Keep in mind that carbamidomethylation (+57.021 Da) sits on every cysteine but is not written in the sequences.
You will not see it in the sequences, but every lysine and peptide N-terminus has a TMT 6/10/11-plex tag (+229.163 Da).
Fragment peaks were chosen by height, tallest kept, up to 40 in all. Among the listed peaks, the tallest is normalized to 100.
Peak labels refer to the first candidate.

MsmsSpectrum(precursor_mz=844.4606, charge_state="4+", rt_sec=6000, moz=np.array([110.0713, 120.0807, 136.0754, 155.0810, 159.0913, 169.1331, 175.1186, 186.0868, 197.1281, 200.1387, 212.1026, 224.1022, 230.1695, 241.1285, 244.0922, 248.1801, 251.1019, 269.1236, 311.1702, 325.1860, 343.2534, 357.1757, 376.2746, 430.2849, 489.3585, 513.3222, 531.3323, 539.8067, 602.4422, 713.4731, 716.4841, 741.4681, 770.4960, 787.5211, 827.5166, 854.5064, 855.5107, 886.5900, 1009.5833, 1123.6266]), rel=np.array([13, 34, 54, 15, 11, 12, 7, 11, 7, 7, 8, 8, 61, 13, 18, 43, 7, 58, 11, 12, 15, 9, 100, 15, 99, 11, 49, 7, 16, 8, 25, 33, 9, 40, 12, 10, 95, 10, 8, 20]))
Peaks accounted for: 376.27 y1+, 489.36 y2+, 602.44 y3+, 716.48 y4+, 787.52 y5+, 886.59 y6+, 343.25 b1+, 430.28 b2+, 531.33 b3+, 741.47 b5+, 855.51 b6+, 1009.58 b8+, 1123.63 b9+, 770.50 y5-NH3+, 513.32 b3-H2O+, 713.47 a5+, 827.52 a6+, 155.08 int PG, 169.13 int PV-CO, 186.09 int AN, 197.13 int PV, 212.10 int NP, 244.09 int QD, 269.12 int NPG, 311.17 int NPV, 325.19 int PLN, 357.18 int IQD, 120.08 immonium F, 136.08 immonium Y, 230.17 whole tag
Possible peptides: {"ISTPLNPGNPVNNQM(ox)FIQDYVANLLK": "firm"}
Elemental formula: C146[13C]8H246N36[15N]2O44S | Calculated mass: 3373.8110 Da | Precursor mass error: +0.7 ppm | Explained intensity: 87% | Cleavages seen: 13 of 25 | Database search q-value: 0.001 | Source protein: Exportin-1 (Xpo1, Q6P5F9) | Measured neutral mass: 3373.813 Da | Order taken from the database: P4-L5, P7-G8, P10-Y20

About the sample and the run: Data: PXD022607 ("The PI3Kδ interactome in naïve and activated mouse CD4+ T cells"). Origin (species): Mus musculus. Conditions of this sample: material: CD4+ T cell blasts; extract: streptavidin affinity purification; mixed: p110δ-AviTag vs control pull-down, unstimulated vs TCR-stimulated. Proteins were proteolysed with trypsin. For these measurements the instrument was Q Exactive Plus and fragmentation was done by HCD.